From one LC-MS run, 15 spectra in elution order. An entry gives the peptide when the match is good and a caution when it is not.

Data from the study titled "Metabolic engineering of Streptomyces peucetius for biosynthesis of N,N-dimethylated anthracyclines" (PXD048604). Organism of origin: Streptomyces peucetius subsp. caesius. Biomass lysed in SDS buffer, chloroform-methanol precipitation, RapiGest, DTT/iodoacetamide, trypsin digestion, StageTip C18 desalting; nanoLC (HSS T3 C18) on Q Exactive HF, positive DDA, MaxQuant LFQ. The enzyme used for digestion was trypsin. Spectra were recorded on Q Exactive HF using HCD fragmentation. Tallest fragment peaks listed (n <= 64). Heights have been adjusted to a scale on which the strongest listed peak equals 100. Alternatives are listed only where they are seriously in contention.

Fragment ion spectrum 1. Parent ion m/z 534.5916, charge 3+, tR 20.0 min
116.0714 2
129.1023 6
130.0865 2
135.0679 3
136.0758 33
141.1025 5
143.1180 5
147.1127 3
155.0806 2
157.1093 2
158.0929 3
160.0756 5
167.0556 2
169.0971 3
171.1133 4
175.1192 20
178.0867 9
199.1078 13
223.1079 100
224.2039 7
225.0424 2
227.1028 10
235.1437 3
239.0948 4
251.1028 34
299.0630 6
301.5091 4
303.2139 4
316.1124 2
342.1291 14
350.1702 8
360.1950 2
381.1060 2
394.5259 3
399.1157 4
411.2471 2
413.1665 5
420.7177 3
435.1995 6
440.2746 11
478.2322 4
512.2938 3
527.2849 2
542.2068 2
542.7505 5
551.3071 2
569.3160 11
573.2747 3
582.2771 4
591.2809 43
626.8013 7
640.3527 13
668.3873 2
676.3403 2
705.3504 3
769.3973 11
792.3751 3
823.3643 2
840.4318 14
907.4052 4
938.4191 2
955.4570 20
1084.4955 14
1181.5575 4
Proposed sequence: SYVAPEDAEAEHKR 99%
Calculated mass: 1600.7481 Da; Precursor error: +3.0 ppm; Bonds covered: 12 of 13
Fragment annotation: {"223.1079": "a2", "591.2809": "y10(2+)", "251.1028": "b2", "136.0758": "Imm-Y", "955.4570": "y8", "175.1192": "y1", "342.1291": "internal PED", "840.4318": "y7", "1084.4955": "y9", "640.3527": "y5", "199.1078": "internal PE-CO", "569.3160": "y4", "769.3973": "y6", "440.2746": "y3", "227.1028": "internal PE", "350.1702": "b3", "626.8013": "y11(2+)", "542.7505": "y9(2+)", "143.1180": "internal VA-CO", "413.1665": "internal APED", "141.1025": "internal AP-CO", "1181.5575": "y10", "478.2322": "y8(2+)", "303.2139": "y2", "582.2771": "y10-H2O(2+)", "171.1133": "internal VA", "158.0929": "y1-NH3", "169.0971": "internal AP", "420.7177": "y7(2+)", "542.2068": "internal PEDAE", "157.1093": "y1-H2O", "551.3071": "y4-H2O", "676.3403": "y12(2+)", "316.1124": "internal EDA", "938.4191": "y8-NH3"}

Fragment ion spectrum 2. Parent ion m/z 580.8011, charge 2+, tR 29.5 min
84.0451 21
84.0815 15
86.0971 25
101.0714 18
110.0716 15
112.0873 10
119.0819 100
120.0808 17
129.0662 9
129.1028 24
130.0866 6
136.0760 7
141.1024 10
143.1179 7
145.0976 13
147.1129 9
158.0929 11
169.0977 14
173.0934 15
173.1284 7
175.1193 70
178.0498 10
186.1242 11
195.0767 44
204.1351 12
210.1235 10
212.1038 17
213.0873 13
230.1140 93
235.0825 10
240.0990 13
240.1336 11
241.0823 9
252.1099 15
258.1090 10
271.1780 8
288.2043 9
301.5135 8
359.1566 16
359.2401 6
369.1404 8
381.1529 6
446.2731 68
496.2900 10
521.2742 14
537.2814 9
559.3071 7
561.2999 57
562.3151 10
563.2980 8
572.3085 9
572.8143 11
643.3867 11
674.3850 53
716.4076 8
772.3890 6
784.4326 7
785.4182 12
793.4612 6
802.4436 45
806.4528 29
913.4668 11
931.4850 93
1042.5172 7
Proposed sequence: [+57.0215]-TAEQLDSALR 50%; alternatively another sequence or form 50%
Fragment annotation: {"230.1140": "b2", "931.4850": "y8", "175.1193": "y1", "446.2731": "y4", "561.2999": "y5", "674.3850": "y6", "802.4436": "y7", "86.0971": "Imm-L/I", "84.0451": "Imm-E-H2O", "101.0714": "Imm-Q", "212.1038": "b2-H2O", "359.1566": "b3", "240.0990": "internal EQ-H2O", "785.4182": "y7-NH3", "158.0929": "y1-NH3", "258.1090": "internal EQ", "112.0873": "Imm-R-NH3", "288.2043": "y2", "271.1780": "y2-NH3", "784.4326": "y7-H2O", "359.2401": "y3"}

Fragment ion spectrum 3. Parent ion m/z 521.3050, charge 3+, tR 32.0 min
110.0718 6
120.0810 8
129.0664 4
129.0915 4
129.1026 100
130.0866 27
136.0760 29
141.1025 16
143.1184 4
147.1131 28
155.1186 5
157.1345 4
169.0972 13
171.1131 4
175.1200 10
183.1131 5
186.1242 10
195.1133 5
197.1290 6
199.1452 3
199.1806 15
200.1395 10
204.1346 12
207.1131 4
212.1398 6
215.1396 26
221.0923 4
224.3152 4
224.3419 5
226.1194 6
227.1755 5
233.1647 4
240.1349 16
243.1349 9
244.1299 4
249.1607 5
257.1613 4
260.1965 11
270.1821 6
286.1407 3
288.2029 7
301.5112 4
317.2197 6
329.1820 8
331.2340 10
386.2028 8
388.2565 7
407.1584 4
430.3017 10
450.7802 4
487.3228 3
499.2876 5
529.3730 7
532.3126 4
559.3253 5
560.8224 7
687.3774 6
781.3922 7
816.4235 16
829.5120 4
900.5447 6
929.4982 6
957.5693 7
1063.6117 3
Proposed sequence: [+57.0215]-AKEIYGADKVVALK 50%; alternatively AK[+57.0215]EIYGADKVVALK 10%; alternatively AKEIYGADK[+57.0215]VVALK 5%; alternatively another sequence or form 35%
The peaks do not settle the modification site.
Fragment annotation, assuming the first: {"129.1026": "y1-H2O", "136.0760": "Imm-Y", "147.1131": "y1", "130.0866": "y1-NH3", "240.1349": "b2-NH3", "260.1965": "y2", "430.3017": "y4", "331.2340": "y3", "386.2028": "b3", "120.0810": "b2-H2O(2+)", "529.3730": "y5", "270.1821": "internal VVA", "900.5447": "y9", "499.2876": "b4", "129.0664": "b1", "407.1584": "internal YGAD", "257.1613": "b2", "450.7802": "y9(2+)", "532.3126": "y10(2+)", "1063.6117": "y10"}

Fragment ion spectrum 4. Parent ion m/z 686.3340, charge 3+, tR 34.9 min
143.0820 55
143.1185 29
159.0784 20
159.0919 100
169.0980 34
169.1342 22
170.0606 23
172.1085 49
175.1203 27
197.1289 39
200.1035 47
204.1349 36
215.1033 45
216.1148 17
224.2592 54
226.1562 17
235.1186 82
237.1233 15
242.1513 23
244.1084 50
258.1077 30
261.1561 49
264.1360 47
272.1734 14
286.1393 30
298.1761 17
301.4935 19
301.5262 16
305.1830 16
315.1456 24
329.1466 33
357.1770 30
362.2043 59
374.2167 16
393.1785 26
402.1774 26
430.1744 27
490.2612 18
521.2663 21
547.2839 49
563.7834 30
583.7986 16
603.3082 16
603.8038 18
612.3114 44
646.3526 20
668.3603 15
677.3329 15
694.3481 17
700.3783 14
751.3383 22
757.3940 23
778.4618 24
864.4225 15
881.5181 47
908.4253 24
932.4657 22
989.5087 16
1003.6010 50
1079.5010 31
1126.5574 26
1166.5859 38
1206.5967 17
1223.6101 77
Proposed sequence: unknown

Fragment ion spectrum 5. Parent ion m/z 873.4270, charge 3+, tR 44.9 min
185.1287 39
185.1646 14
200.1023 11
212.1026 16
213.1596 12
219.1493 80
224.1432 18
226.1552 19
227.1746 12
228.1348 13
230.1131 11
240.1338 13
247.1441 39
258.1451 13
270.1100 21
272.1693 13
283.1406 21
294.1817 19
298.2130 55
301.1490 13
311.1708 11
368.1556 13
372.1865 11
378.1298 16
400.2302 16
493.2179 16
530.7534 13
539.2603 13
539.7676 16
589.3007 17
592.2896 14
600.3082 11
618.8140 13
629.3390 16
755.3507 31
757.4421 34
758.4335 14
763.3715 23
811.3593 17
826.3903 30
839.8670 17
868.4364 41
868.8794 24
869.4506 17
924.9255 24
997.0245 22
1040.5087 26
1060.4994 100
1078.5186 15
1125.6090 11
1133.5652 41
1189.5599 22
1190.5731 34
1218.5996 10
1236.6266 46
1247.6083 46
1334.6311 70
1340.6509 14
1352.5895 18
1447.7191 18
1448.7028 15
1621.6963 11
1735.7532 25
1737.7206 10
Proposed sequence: ATQAGGAVLLGGPGDYEPHAYVC[+57.0215]SAR at M+1 99%
Calculated mass: 2616.2391 Da; Bonds covered: 13 of 25
Fragment annotation: {"1060.4994": "y9", "1190.5731": "y10 isotope", "755.3507": "y6", "826.3903": "y7", "1735.7532": "y16", "924.9255": "y17(2+)", "1189.5599": "y10", "270.1100": "internal PGD", "283.1406": "b3-H2O", "1352.5895": "y11", "811.3593": "y14(2+)", "839.8670": "y15(2+)", "493.2179": "y4", "212.1026": "internal GGP", "592.2896": "y5", "539.2603": "b7-H2O", "301.1490": "b3", "228.1348": "internal GAV", "530.7534": "y9(2+)", "372.1865": "b4", "1621.6963": "y14"}

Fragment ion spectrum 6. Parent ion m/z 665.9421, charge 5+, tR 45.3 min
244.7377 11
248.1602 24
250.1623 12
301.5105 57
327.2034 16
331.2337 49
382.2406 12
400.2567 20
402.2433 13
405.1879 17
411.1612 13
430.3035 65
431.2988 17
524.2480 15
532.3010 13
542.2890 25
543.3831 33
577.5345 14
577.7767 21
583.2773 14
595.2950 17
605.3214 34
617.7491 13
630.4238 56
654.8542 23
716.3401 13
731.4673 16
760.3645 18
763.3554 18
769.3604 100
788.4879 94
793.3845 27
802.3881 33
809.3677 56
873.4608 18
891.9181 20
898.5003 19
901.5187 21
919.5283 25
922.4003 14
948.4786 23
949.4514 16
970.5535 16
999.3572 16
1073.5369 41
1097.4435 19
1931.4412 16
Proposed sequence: KALSMGADKAVHVEDDDLHGTDVMGTSLVLAK at M+2 90%
Calculated mass: 3322.6537 Da; Bonds covered: 13 of 31; Species: Streptomyces peucetius
Fragment annotation: {"769.3604": "b22(3+)", "788.4879": "y8", "430.3035": "y4", "630.4238": "y6", "331.2337": "y3", "605.3214": "b12(2+)", "802.3881": "b23(3+)", "543.3831": "y5", "919.5283": "y9", "654.8542": "b13(2+)", "948.4786": "b18(2+)", "901.5187": "y9-H2O", "400.2567": "b4", "891.9181": "b17(2+)", "731.4673": "y7", "411.1612": "internal HGTD", "382.2406": "b4-H2O"}

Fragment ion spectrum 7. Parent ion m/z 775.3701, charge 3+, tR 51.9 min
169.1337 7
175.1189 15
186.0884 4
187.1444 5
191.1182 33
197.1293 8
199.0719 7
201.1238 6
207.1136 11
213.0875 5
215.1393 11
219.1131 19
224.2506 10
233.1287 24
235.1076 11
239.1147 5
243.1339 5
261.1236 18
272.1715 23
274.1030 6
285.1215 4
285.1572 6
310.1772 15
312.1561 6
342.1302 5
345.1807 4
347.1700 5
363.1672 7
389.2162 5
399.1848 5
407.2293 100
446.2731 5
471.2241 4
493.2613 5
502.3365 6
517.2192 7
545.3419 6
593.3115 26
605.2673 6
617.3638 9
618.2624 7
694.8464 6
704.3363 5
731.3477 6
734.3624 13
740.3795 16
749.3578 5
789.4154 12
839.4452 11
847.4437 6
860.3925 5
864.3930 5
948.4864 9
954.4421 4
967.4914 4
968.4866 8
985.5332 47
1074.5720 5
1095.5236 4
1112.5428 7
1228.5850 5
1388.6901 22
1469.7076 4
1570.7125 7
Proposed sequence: FAQGPNHTLEDGSEVFWPYK at M+2 98%
Calculated mass: 2321.0753 Da; Bonds covered: 11 of 19
Fragment annotation: {"407.2293": "y3", "191.1182": "a2", "593.3115": "y4", "219.1131": "b2", "740.3795": "y5", "310.1772": "y2", "839.4452": "y6", "968.4866": "y7", "1112.5428": "y9", "274.1030": "internal GSE", "389.2162": "y3-H2O", "347.1700": "b3", "1095.5236": "b10", "1469.7076": "y12"}

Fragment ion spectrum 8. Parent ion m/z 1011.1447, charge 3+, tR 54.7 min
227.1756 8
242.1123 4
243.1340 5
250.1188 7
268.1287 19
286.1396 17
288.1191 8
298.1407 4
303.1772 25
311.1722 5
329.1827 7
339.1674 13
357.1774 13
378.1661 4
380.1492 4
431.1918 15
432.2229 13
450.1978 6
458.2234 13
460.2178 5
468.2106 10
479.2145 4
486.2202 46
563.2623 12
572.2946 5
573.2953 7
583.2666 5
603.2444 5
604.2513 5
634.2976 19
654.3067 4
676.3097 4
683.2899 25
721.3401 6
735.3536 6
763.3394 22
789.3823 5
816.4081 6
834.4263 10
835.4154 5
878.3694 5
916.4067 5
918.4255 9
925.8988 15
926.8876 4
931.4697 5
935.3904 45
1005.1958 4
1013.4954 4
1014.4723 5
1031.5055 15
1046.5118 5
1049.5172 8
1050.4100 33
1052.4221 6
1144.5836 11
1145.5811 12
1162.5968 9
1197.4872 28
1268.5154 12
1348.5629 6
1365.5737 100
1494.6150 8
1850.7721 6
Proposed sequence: LLETDYVNTIP[+15.9949]TSAEPAFDGDEAMEQR at M+3 90%
Calculated mass: 3027.3655 Da; Bonds covered: 18 of 26
Fragment annotation: {"1365.5737": "y12", "935.3904": "y8", "1050.4100": "y9", "1197.4872": "y10", "683.2899": "y12(2+)", "303.1772": "y2", "763.3394": "y6", "634.2976": "y5", "1031.5055": "b9-H2O", "431.1918": "internal PAFD", "432.2229": "y3", "563.2623": "y4", "1268.5154": "y11", "1145.5811": "b10-NH3", "1144.5836": "b10-H2O", "834.4263": "b7", "1162.5968": "b10", "288.1191": "internal SAE", "1049.5172": "b9", "227.1756": "b2", "1494.6150": "y13", "573.2953": "b5 isotope", "329.1827": "internal NTI", "735.3536": "b6", "1348.5629": "y12-NH3", "816.4081": "b7-H2O", "243.1340": "internal LE", "311.1722": "internal NTI-H2O", "572.2946": "b5", "604.2513": "internal PAFDGD isotope", "603.2444": "internal PAFDGD", "878.3694": "y7", "479.2145": "internal TDYV", "378.1661": "internal DYV", "298.1407": "internal AEP"}

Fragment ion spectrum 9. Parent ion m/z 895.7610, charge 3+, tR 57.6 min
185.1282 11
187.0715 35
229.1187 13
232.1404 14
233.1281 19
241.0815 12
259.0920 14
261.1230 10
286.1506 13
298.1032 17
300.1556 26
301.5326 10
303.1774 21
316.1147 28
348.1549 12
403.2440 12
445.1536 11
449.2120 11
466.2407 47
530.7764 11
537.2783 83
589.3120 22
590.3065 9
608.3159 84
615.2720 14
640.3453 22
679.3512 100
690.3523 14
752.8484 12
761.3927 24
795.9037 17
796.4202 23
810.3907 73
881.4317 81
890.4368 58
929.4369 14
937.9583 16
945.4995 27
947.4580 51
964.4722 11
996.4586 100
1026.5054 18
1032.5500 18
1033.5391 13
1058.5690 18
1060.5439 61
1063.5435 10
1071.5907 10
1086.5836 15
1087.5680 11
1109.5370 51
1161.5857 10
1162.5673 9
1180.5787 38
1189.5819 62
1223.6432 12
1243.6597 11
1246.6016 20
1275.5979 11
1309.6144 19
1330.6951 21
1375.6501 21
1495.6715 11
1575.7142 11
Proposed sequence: RVFGETAEGLEGEEALDAMAAAYQR at M+1 99%
Calculated mass: 2683.2548 Da; Bonds covered: 20 of 24
Fragment annotation: {"679.3512": "y6", "996.4586": "y9", "608.3159": "y5", "537.2783": "y4", "881.4317": "y8", "810.3907": "y7", "1189.5819": "b11", "1060.5439": "b10", "890.4368": "b8", "1109.5370": "y10", "947.4580": "b9", "466.2407": "y3", "1180.5787": "y11", "187.0715": "internal GE", "316.1147": "internal EGE", "300.1556": "internal EGL", "761.3927": "b7", "589.3120": "b5", "303.1774": "y2", "1375.6501": "b13", "1246.6016": "b12", "1309.6144": "y12", "1032.5500": "a10", "298.1032": "internal EGE-H2O", "690.3523": "b6", "259.0920": "internal EE", "929.4369": "b9-H2O", "286.1506": "y2-NH3", "229.1187": "internal LD", "752.8484": "b14(2+)", "403.2440": "b3", "241.0815": "internal EE-H2O", "1495.6715": "y14", "1575.7142": "b15", "530.7764": "b10(2+)", "445.1536": "internal EGEE", "449.2120": "y3-NH3", "185.1282": "internal AL", "1161.5857": "a11", "1162.5673": "y11-H2O"}

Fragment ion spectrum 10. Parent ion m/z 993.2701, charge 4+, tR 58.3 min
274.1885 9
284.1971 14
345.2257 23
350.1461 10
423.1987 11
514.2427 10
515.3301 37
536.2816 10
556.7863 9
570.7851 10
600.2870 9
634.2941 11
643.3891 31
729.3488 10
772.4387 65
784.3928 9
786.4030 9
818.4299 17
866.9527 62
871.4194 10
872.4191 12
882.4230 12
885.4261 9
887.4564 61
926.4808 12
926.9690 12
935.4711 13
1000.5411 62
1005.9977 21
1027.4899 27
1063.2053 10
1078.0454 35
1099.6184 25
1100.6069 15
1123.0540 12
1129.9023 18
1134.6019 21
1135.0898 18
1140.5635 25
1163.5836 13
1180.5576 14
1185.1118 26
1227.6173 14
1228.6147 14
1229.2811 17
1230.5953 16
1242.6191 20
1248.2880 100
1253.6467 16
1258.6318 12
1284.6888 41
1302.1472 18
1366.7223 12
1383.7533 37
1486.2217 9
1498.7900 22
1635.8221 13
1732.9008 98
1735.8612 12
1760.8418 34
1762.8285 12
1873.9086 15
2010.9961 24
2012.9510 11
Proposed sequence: IIGPTTAEDRGAAISFTLGDIHPHDVGQVLDEQGIAVR at M+1 99%
Calculated mass: 3968.0392 Da; Bonds covered: 22 of 37; Species: Streptomyces peucetius
Fragment annotation: {"1248.2880": "y36(3+)", "1732.9008": "y16", "772.4387": "y7", "1000.5411": "y9", "866.9527": "y16(2+)", "887.4564": "y8", "1284.6888": "y12", "515.3301": "y5", "1383.7533": "y13", "1078.0454": "y20(2+)", "643.3891": "y6", "1185.1118": "y22(2+)", "1099.6184": "y10", "345.2257": "y3", "1498.7900": "y14", "1134.6019": "y21(2+)", "1302.1472": "y24(2+)", "1229.2811": "y35(3+)", "818.4299": "y15(2+)", "1253.6467": "b13", "284.1971": "b3", "1227.6173": "b24-NH3(2+)", "935.4711": "y17(2+)", "1635.8221": "y15", "1258.6318": "y23(2+)", "1735.8612": "y33-NH3(2+)", "926.9690": "y17-NH3(2+)", "1366.7223": "b14", "926.4808": "y17-H2O(2+)", "634.2941": "internal PHDVGQ", "423.1987": "internal GDIH", "350.1461": "internal PHD", "274.1885": "y2"}

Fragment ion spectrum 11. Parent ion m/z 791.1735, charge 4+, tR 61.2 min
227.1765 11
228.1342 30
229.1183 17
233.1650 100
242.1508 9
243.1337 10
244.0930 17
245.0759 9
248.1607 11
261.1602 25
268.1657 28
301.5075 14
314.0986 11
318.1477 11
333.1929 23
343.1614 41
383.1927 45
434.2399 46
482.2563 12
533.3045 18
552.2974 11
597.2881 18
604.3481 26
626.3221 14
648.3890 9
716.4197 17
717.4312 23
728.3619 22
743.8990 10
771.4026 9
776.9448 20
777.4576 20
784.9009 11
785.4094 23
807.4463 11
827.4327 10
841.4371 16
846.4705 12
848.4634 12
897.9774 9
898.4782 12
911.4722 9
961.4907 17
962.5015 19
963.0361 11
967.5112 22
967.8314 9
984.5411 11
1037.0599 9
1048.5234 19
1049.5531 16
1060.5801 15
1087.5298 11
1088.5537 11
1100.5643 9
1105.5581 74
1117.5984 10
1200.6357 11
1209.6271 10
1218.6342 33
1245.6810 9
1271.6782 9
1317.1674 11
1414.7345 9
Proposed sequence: IFPAVDVDASGTRKEEILLGSDELAVTWK at M+2 90%
Calculated mass: 3158.6499 Da; Bonds covered: 12 of 28; Species: Streptomyces peucetius
Fragment annotation: {"233.1650": "a2", "1105.5581": "y10", "434.2399": "y3", "383.1927": "internal PAVD", "1218.6342": "y11", "268.1657": "internal PAV", "604.3481": "y5", "261.1602": "b2", "717.4312": "y6", "333.1929": "y2", "785.4094": "b15-NH3(2+)", "962.5015": "b18-H2O(2+)", "1048.5234": "y9", "533.3045": "y4", "597.2881": "internal PAVDVD", "961.4907": "y8", "846.4705": "y7", "784.9009": "b15-H2O(2+)", "1200.6357": "y11-H2O", "227.1765": "internal IL", "1087.5298": "y10-H2O", "1209.6271": "y22(2+)", "243.1337": "internal EI", "245.0759": "internal DE"}

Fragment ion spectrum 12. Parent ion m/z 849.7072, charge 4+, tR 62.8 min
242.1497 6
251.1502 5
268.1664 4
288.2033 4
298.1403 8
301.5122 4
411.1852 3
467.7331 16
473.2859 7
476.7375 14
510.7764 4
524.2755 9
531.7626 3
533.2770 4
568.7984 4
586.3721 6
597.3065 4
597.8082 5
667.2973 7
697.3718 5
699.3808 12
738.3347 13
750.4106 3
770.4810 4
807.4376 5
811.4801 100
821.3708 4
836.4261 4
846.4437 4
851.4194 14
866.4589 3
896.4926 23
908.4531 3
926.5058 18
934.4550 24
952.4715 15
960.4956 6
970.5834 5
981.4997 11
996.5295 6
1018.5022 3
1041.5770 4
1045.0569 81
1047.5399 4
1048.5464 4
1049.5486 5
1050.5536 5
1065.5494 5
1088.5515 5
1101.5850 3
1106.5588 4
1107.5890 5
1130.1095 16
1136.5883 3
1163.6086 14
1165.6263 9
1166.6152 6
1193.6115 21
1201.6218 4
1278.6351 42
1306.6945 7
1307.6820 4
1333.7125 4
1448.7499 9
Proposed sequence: LHC[+57.0215]QQALTLAGLPAEPAVRDVLDDPQLGGLAR at M+1 99%
Calculated mass: 3393.7827 Da; Bonds covered: 17 of 31
Fragment annotation: {"811.4801": "y8", "1045.0569": "y20(2+)", "934.4550": "b8-H2O", "896.4926": "y17(2+)", "1193.6115": "b11", "926.5058": "y9", "467.7331": "b8-H2O(2+)", "1130.1095": "y22(2+)", "952.4715": "b8", "851.4194": "b7", "476.7375": "b8(2+)", "738.3347": "b6", "1165.6263": "y23(2+)", "524.2755": "b9-H2O(2+)", "298.1403": "internal PAE", "473.2859": "y5", "1306.6945": "b12", "667.2973": "b5", "996.5295": "y19(2+)", "586.3721": "y6", "242.1497": "internal QL", "1050.5536": "b30(3+)", "1065.5494": "b9", "597.8082": "b11(2+) isotope", "251.1502": "b2", "568.7984": "b10(2+)", "597.3065": "b11(2+)", "268.1664": "internal GLP", "533.2770": "b9(2+)", "1048.5464": "b9-H2O isotope", "1047.5399": "b9-H2O", "411.1852": "b3", "1136.5883": "b10"}

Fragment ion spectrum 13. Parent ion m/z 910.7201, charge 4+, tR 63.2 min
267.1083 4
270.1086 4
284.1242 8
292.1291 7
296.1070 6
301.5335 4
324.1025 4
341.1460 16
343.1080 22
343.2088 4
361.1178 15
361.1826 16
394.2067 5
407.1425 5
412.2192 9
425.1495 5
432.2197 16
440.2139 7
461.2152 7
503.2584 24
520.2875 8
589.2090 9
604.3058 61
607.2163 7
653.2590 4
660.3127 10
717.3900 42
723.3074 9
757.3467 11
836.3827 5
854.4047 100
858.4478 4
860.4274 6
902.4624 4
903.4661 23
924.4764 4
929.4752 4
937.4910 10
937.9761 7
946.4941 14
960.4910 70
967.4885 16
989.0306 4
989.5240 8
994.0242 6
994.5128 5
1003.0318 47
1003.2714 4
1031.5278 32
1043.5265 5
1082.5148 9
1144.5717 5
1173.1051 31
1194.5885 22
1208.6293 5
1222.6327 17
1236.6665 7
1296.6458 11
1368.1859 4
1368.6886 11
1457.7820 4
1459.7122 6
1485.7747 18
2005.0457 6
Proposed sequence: GRELGFPTANVETLPHTAIPADGVYAGWLTAAGER at M+2 99%
Calculated mass: 3636.8325 Da; Bonds covered: 16 of 34; Species: Streptomyces peucetius
Fragment annotation: {"960.4910": "y9", "604.3058": "y6", "1003.0318": "b19(2+)", "717.3900": "y7", "1031.5278": "y10", "1173.1051": "b23(2+)", "503.2584": "y5", "903.4661": "y8", "1194.5885": "y11", "1485.7747": "b14", "1222.6327": "b24(2+)", "432.2197": "y4", "361.1826": "y3", "341.1460": "internal PADG", "946.4941": "b18(2+)", "1368.6886": "b27(2+) isotope", "937.4910": "b18-H2O(2+)", "520.2875": "internal PHTAI", "284.1242": "internal PAD", "937.9761": "b18-NH3(2+)", "440.2139": "internal PADGV", "292.1291": "internal YAG", "994.0242": "b19-H2O(2+)", "2005.0457": "b19", "994.5128": "b19-NH3(2+)", "1043.5265": "b10", "1368.1859": "b27(2+)", "1457.7820": "a14", "858.4478": "b8", "902.4624": "b17-NH3(2+)", "929.4752": "b9"}

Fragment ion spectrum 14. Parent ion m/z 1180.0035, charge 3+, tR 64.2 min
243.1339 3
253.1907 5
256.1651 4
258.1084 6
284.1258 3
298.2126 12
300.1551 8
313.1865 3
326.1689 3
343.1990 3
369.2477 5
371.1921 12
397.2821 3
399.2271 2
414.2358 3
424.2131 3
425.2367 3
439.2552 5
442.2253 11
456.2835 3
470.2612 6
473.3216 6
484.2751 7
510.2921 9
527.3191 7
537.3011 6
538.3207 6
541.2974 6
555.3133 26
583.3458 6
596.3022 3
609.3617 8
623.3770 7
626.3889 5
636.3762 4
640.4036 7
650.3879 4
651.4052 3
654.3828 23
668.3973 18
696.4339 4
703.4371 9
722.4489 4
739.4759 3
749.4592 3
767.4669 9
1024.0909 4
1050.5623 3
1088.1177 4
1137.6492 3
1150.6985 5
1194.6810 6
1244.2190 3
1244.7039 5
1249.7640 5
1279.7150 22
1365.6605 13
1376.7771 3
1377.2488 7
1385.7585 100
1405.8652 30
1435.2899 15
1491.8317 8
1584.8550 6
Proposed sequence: LALAGELVPDAVNVQGGVIAEDVRPGLPLAEKLGR at M+1 90%
Calculated mass: 3535.9726 Da; Bonds covered: 15 of 34; Species: Streptomyces peucetius
Fragment annotation: {"1385.7585": "y27(2+)", "1405.8652": "y13", "555.3133": "b6", "1279.7150": "y25(2+)", "668.3973": "b7", "1435.2899": "y28(2+)", "371.1921": "internal LAGE", "298.2126": "b3", "767.4669": "b8", "703.4371": "y13(2+)", "300.1551": "internal GEL", "1491.8317": "y29(2+)", "527.3191": "y10(2+)", "640.4036": "a7", "1377.2488": "y27-NH3(2+)", "1584.8550": "y31(2+)", "1194.6810": "y23(2+)", "258.1084": "internal AGE", "473.3216": "y4", "537.3011": "b6-H2O", "439.2552": "internal ELVP", "1150.6985": "y11", "369.2477": "b4", "650.3879": "b7-H2O", "256.1651": "internal ALA", "1088.1177": "y21(2+)", "1024.0909": "y20(2+)", "313.1865": "internal VNV", "596.3022": "internal PDAVNV", "739.4759": "a8", "1244.2190": "y24(2+)", "749.4592": "b8-H2O", "1137.6492": "y22(2+)", "1376.7771": "y27-H2O(2+)", "243.1339": "internal EL", "284.1258": "internal PDA", "425.2367": "internal LVPD", "1050.5623": "b11"}

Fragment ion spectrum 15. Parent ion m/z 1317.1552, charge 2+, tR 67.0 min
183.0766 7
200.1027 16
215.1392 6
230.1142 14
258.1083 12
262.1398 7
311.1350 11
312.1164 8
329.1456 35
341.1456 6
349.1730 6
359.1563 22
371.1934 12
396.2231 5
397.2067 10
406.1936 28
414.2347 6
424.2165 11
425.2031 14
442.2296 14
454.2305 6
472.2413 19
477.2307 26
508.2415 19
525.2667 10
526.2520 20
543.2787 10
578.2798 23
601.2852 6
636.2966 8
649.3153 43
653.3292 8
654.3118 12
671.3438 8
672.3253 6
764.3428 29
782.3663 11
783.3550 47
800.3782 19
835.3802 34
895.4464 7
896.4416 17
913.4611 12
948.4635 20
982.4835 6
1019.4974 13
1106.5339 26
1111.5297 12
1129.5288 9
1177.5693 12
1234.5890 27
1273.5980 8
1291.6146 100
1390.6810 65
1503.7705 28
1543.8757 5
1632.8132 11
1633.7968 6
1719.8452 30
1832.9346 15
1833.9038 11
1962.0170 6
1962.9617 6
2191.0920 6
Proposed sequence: QAEITQEISEIVGGASALADATAGSDK at M+1 99%
Calculated mass: 2631.2875 Da; Bonds covered: 23 of 26; Species: Streptomyces peucetius
Fragment annotation: {"1291.6146": "y15", "1390.6810": "y16", "783.3550": "b7-NH3", "649.3153": "y7", "329.1456": "b3", "835.3802": "y9", "1719.8452": "y19", "764.3428": "y8", "1503.7705": "y17", "406.1936": "y4", "1234.5890": "y14", "1106.5339": "y12", "477.2307": "y5", "578.2798": "y6", "359.1563": "internal TQE", "526.2520": "b5-NH3", "948.4635": "y10", "800.3782": "b7", "472.2413": "internal EITQ", "896.4416": "b8-NH3", "200.1027": "b2", "1832.9346": "y20", "425.2031": "b4-NH3", "230.1142": "internal TQ", "442.2296": "b4", "1019.4974": "y11", "654.3118": "b6-NH3", "1111.5297": "b10-H2O", "371.1934": "internal QEI", "913.4611": "b8", "258.1083": "internal QE", "1177.5693": "y13", "1632.8132": "y18", "311.1350": "b3-H2O", "424.2165": "b4-H2O", "782.3663": "b7-H2O", "543.2787": "b5", "525.2667": "b5-H2O", "1129.5288": "b10", "1273.5980": "y15-H2O", "653.3292": "b6-H2O", "312.1164": "b3-NH3", "895.4464": "b8-H2O", "262.1398": "y2", "183.0766": "b2-NH3", "2191.0920": "y23", "349.1730": "y3", "341.1456": "internal TQE-H2O", "982.4835": "b9-H2O", "414.2347": "a4", "215.1392": "internal IT"}